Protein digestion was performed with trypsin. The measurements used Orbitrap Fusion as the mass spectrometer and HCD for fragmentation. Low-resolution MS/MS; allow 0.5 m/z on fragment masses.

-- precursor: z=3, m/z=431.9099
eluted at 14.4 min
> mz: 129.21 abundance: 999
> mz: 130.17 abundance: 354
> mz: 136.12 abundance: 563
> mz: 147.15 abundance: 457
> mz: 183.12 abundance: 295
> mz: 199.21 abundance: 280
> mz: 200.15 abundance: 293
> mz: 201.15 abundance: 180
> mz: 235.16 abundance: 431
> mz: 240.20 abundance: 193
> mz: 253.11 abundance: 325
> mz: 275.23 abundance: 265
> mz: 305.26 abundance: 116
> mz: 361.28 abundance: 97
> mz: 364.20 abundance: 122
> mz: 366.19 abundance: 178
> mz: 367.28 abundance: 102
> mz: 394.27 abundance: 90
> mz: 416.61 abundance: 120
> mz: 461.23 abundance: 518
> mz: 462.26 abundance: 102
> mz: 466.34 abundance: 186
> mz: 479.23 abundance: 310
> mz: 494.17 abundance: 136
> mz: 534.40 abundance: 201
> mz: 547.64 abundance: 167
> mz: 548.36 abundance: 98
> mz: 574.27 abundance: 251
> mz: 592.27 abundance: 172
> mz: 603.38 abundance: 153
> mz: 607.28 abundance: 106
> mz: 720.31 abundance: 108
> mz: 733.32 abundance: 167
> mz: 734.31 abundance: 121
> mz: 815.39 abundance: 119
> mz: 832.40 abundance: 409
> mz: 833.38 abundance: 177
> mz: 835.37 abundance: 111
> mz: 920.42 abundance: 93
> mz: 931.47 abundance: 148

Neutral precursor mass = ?
The neutral mass is 1292.708 Da, from (m/z − 1.00728) × 3.

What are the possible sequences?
{"AQYVVTRDTIK": "99%"}

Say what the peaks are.
ion	m/z
Imm-Y	136.12
y1	147.15
b2	200.15
y3	361.28
y7++	416.61
y8++	466.34
y9++	547.64
b10++	574.27
y6	733.32
y7-NH3	815.39
y7	832.40
y7 M+1	833.38
y8	931.47

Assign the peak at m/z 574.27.
The ion b10++ gives the peak at m/z 574.27; it corresponds to the first 10 residues (AQYVVTRDTI), charge 2+.

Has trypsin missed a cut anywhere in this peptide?
No cut occurred after R7, so the count is 1.